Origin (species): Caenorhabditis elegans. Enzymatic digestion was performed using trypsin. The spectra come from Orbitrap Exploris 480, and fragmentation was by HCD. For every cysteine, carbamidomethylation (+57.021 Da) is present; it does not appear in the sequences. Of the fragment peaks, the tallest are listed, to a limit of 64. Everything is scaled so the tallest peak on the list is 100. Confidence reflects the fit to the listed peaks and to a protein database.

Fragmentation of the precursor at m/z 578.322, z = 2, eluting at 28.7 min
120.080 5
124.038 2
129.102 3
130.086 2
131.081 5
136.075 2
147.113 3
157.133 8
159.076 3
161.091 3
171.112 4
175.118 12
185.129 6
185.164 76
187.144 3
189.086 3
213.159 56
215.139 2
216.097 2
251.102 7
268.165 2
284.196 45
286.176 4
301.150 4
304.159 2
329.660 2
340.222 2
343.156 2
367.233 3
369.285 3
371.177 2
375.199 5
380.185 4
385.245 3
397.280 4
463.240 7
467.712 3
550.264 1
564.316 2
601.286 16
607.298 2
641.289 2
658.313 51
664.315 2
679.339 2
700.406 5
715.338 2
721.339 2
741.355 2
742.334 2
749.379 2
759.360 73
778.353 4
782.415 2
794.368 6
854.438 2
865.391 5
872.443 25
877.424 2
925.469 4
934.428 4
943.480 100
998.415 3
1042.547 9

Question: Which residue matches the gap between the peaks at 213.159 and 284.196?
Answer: Measured gap 71.037 versus residue mass 71.037: a match to alanine (A).

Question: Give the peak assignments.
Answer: 943.48 [y9]; 185.16 [a2]; 759.36 [y7]; 213.16 [b2]; 658.31 [y6]; 284.20 [b3]; 872.44 [y8]; 601.29 [y5]; 175.12 [y1]; 1042.55 [y10]; 157.13 [int(AL-CO)]; 463.24 [y9-H2O++]; 185.13 [int(AL)]; 375.20 [y3]; 131.08 [int(TG-CO)]; 925.47 [y9-H2O]; 171.11 [int(VA)]; 301.15 [y5++]; 286.18 [int(ALT)]; 397.28 [b4]; 380.19 [y7++]; 369.29 [a4]; 159.08 [int(TG)]; 385.25 [int(VALT)]; 187.14 [int(LT-CO)]; 215.14 [int(LT)]; 641.29 [y6-NH3]; 371.18 [y7-H2O++]; 854.44 [y8-H2O]; 741.36 [y7-H2O]; 268.17 [int(ALT-H2O)]; 304.16 [y2]; 329.66 [y6++]; 742.33 [y7-NH3]

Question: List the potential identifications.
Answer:
  IVALTGPEAER [99%]

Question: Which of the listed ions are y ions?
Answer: y1, y2, y3, y5, y6, y7, y8, y9 and y10.

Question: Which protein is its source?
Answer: Alanine--tRNA ligase, cytoplasmic (aars-2, O01541), residues 753 to 763.